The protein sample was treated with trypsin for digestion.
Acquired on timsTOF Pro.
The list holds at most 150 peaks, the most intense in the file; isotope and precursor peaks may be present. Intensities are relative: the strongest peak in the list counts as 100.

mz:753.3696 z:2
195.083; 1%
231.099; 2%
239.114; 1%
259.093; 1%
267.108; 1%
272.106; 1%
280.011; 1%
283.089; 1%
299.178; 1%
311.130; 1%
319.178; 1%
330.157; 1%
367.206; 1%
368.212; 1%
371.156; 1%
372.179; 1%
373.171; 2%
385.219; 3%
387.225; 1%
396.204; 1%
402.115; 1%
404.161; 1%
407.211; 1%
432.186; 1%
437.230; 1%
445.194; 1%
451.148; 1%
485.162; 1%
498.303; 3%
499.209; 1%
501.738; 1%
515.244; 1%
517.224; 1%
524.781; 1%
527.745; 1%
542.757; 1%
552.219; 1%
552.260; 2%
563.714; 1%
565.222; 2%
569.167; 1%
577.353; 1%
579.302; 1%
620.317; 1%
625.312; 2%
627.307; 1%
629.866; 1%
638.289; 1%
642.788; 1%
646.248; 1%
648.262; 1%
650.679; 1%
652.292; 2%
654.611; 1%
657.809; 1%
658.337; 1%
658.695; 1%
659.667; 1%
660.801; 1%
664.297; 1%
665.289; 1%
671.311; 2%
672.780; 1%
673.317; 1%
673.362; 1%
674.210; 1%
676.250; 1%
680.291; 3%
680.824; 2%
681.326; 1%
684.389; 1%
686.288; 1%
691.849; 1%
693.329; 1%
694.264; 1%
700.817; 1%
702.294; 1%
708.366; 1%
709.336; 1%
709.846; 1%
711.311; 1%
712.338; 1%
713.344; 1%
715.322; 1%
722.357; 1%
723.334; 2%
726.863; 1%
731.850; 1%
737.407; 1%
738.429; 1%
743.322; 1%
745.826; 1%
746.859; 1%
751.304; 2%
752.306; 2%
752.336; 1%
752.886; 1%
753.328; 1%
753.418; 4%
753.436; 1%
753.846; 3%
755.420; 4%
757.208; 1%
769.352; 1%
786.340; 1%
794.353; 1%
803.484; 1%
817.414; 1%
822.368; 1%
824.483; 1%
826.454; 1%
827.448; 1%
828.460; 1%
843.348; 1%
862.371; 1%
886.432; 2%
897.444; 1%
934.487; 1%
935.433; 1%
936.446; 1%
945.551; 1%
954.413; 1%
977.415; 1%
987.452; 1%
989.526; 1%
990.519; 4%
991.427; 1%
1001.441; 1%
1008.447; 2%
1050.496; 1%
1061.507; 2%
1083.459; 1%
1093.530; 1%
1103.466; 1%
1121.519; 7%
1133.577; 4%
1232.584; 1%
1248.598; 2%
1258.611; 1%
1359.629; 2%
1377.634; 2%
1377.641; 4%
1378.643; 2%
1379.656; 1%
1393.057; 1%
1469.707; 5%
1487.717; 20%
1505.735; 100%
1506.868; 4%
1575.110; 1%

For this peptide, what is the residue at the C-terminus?
Lysine (K).

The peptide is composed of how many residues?
A total of 13 residues.

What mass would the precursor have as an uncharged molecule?
The calculation (m/z − 1.00728) × 2 returns 1504.725 Da.

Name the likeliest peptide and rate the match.
KEDGSYAAWIHTK
Estimated probability: 0.99

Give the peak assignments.
y3-H2O	367.206
b3	373.171
y3	385.219
internal-WIH	437.230
y4	498.303
b5-H2O	499.209
b5	517.224
b10-H2O^2+	552.260
a6	652.292
b12-H2O^2+	671.311
b6	680.291
y5	684.389
y6-H2O	737.407
y6	755.420
b8	822.368
y7	826.454
y8	989.526
b9-NH3	991.427
b9	1008.447
a10	1093.530
b10	1121.519
y10	1133.577
y11	1248.598
b12	1359.629
y12	1377.641
y12 isotope	1378.643
y12 2nd isotope	1379.656
prec	1505.735

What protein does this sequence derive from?
Complement C3 (LOC110517348, A0A8C7PBV1, Oncorhynchus mykiss), residues 1063 to 1075 (other genes whose proteins hold it: 2).

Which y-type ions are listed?
y3, y4, y5, y6, y7, y8, y10, y11 and y12.

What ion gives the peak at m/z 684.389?
Identity of m/z 684.389: y5 - the last 5 residues (WIHTK), charge 1+.

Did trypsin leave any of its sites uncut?
1: after K1.